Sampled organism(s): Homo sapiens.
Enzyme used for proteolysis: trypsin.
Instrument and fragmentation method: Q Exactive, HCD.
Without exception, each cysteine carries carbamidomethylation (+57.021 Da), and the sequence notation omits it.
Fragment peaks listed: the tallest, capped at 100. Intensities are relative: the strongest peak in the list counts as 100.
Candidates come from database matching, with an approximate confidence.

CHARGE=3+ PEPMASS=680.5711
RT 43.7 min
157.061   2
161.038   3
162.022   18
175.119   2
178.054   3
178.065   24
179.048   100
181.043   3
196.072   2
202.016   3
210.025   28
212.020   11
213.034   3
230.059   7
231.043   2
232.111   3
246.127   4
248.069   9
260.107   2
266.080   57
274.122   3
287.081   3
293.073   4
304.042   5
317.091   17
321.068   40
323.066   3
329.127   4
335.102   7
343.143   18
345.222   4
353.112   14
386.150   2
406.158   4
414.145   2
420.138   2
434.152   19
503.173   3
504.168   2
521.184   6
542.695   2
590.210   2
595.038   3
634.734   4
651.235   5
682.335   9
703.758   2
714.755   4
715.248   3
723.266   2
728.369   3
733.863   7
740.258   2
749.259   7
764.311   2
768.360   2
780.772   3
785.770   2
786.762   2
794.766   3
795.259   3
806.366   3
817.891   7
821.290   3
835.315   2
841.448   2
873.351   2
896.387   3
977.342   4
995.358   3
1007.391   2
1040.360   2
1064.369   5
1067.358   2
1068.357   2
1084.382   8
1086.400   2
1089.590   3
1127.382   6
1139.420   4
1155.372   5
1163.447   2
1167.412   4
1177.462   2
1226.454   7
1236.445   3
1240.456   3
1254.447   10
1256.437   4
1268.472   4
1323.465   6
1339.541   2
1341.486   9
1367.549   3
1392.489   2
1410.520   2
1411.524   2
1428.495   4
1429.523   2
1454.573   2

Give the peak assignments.
179.048 (y1 +C); 266.080 (y2 +S); 353.112 (y3 +S); 321.068 (b2 +CC); 434.152 (b3 +I); 521.184 (b4 +S); 1084.382 (b8); 542.695 (b8^2); 1268.472 (b10 +PS); 634.734 (b10^2); 1428.495 (b11 +C); 714.755 (b11^2); 794.766 (b12^2 +C); 161.038 (y1-H2O); 248.069 (y2-H2O); 335.102 (y3-H2O); 1254.447 (y10-H2O); 795.259 (y13-NH3^2); 503.173 (b4-H2O); 590.210 (b5-H2O); 1067.358 (b8-NH3); 293.073 (a2); 406.158 (a3); 232.111 (internal CV-CO); 246.127 (internal CI-CO); 260.107 (internal CV); 274.122 (internal CI); 420.138 (internal CCV); 1068.357 (b8-NH3 iso1)

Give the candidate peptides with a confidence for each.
{"CCISSCCRPSCCVSSC": "99%"}

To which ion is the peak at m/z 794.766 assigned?
m/z 794.766 is assigned as b12^2, that is, the first 12 residues (CCISSCCRPSCC), charge 2+.

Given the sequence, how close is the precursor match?
The calculated m/z equals 680.5711; accordingly, the error equals -0.1 ppm.